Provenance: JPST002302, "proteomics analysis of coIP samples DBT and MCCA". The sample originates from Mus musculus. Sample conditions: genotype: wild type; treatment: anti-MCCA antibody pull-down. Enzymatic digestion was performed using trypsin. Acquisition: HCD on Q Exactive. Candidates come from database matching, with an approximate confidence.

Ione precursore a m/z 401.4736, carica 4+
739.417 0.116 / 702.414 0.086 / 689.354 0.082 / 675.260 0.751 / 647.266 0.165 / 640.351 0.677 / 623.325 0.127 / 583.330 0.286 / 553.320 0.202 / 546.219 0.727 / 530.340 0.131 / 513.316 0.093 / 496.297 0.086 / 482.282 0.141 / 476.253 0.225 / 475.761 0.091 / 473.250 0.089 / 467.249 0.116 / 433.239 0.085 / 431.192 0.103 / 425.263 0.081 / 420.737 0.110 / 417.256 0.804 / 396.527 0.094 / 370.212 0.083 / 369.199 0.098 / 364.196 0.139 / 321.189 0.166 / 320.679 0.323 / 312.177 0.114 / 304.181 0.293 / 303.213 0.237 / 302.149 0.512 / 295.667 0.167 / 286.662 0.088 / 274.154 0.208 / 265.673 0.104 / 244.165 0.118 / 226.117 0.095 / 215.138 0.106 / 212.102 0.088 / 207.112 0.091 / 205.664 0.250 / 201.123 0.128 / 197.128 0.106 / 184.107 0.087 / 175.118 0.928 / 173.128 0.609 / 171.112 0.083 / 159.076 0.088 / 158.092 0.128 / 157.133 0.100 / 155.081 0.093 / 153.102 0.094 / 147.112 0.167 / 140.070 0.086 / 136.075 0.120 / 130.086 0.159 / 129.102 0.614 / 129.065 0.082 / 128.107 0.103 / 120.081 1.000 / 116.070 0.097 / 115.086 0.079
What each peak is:
  120.081 imm(F)
  175.118 y1
  640.351 y5
  129.102 b2^2+
  320.679 y5^2+
  476.253 y8-NH3^2+
  553.320 y4
  482.282 y3
  158.092 y1-NH3
  623.325 y5-NH3
  739.417 y6
  420.737 y7^2+
  369.199 y2
  475.761 y8-H2O^2+
  370.212 y6^2+
Ranked matches:
1. KKGSSFQTVSALH[+57.0215]R [0.70]